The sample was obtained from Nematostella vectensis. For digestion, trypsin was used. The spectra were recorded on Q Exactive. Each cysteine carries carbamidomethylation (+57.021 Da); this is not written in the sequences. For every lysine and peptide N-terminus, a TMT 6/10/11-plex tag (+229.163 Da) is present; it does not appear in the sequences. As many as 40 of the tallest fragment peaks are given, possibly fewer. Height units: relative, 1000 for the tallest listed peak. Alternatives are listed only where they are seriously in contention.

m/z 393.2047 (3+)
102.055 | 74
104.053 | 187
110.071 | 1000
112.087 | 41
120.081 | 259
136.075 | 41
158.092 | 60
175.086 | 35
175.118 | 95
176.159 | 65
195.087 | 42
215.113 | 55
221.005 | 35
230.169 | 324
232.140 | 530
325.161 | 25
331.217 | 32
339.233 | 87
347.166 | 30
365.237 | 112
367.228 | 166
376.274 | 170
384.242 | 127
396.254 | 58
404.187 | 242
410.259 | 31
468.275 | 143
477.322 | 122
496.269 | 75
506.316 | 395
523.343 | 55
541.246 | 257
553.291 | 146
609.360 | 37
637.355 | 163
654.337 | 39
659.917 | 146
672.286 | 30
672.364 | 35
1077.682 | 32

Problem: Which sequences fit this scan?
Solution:
1. YIMHGDGR - 0.99

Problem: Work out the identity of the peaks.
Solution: {"104.053": "imm(M)", "110.071": "imm(H)", "112.087": "imm(R-17)", "136.075": "imm(Y)", "158.092": "y1-17", "175.118": "y1", "195.087": "int(HG)", "215.113": "y2-17", "230.169": "whole tag", "232.140": "y2", "347.166": "y3", "365.237": "a1", "404.187": "y4", "506.316": "b2", "541.246": "y5", "609.360": "a3", "637.355": "b3", "672.286": "y6"}

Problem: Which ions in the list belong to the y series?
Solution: y1, y2, y3, y4, y5 and y6.

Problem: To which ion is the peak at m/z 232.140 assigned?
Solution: m/z 232.140 corresponds to y2, i.e. the last 2 residues (GR), charge 1+.